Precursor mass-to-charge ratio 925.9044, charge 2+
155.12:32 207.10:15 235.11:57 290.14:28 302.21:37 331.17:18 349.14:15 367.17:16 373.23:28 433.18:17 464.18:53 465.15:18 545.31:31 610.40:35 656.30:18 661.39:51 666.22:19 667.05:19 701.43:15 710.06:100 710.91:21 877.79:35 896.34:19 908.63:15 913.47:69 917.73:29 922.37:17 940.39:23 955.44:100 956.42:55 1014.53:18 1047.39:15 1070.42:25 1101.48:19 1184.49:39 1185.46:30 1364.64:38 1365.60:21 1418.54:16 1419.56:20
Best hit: MWDPHNDPNAQGDAFK[Label:13C(6)15N(2)] - 99%
Mods: a heavy SILAC label on K16 | Formula: C74[13C]6H111N21[15N]2O26S | Monoisotopic mass: 1849.7933 Da | Precursor error: +0.5 ppm | Matched intensity: 50% | Bonds covered: 9 of 15 | Source protein: U1 small nuclear ribonucleoprotein 70 kDa (SNRNP70, P08621) | Taxon: Homo sapiens | Order taken from the database: M1-D3, P8-Q11, G12-D13
Interpreted peaks: 155.12: y1, 290.14: a2, 302.21: y2, 373.23: y3, 433.18: b3, 545.31: y5, 656.30: y6-NH3, 661.39: y12^2, 710.06: y13^2, 896.34: b7, 955.44: y9, 956.42: y9 13C, 1070.42: y10, 1184.49: y11, 1185.46: y11 13C, 1418.54: y13

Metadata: Derived from Homo sapiens. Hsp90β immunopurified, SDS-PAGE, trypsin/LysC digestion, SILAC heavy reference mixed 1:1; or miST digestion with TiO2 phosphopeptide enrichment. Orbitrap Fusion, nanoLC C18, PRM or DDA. The instrument was Orbitrap Fusion. Fragment tolerance: 0.5 m/z.